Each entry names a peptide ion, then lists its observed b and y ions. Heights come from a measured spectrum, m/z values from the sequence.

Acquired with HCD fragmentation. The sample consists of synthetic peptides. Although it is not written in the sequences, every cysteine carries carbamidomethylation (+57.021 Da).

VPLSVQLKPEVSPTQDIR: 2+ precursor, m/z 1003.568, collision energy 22
175.119 108 y1
288.203 638 y2
496.313 81 b5
624.372 199 b6
729.389 79 y6
737.456 341 b7
755.915 54 y13++
805.449 51 y14++
816.421 68 y7
848.965 71 y15++
954.033 121 y17++
1141.585 999 y10
1190.714 79 b11
1269.680 264 y11
1382.764 73 y12
1510.822 72 y13
1718.932 249 b16

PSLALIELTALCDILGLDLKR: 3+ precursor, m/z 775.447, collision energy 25
175.119 219 y1
185.092 267 b2
298.176 214 b3
369.213 313 b4
482.297 319 b5
531.325 218 y4
595.381 241 b6
658.374 83 y11++
693.892 173 y12++
701.430 298 y6
724.424 116 b7
744.416 363 y13++
800.958 247 y14++
814.515 118 y7
865.479 739 y15++
922.021 999 y16++
978.564 637 y17++
1014.082 380 y18++
1070.624 407 y19++
1114.140 377 y20++
1202.656 146 y10

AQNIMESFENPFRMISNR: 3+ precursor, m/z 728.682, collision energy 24
175.119 37 y1
200.103 356 b2
314.146 215 b3
427.230 186 b4
489.278 15 y4
510.774 34 y8++
558.270 42 b5
567.795 41 y9++
632.317 48 y10++
687.313 12 b6
705.851 89 y11++
749.367 210 y12++
774.345 36 b7
813.888 346 y13++
879.409 999 y14++
935.951 255 y15++
992.972 985 y16++

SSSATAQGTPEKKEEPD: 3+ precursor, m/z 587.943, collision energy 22
134.045 60 y1
175.071 289 b2
231.098 98 y2
262.103 36 b3
333.140 67 b4
434.188 25 b5
486.238 28 y8++
565.272 51 y10++
629.302 84 y11++
664.820 241 y12++
715.344 601 y13++
750.862 562 y14++
794.378 999 y15++
837.894 109 y16++
971.468 21 y8

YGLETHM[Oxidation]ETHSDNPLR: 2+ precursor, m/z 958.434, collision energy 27
175.119 194 y1
334.176 90 b3
385.256 300 y3
463.219 68 b4
499.299 999 y4
614.326 74 y5
676.804 295 y11++
701.358 375 y6
727.328 347 y12++
791.849 200 y13++
838.417 264 y7
848.361 183 b7
876.902 113 y15++
939.464 268 y8
977.403 67 b8
1068.507 320 y9
1078.451 99 b9
1215.510 309 b10
1215.542 309 y10
1352.601 227 y11
1417.569 395 b12
1453.649 88 y12
1531.612 82 b13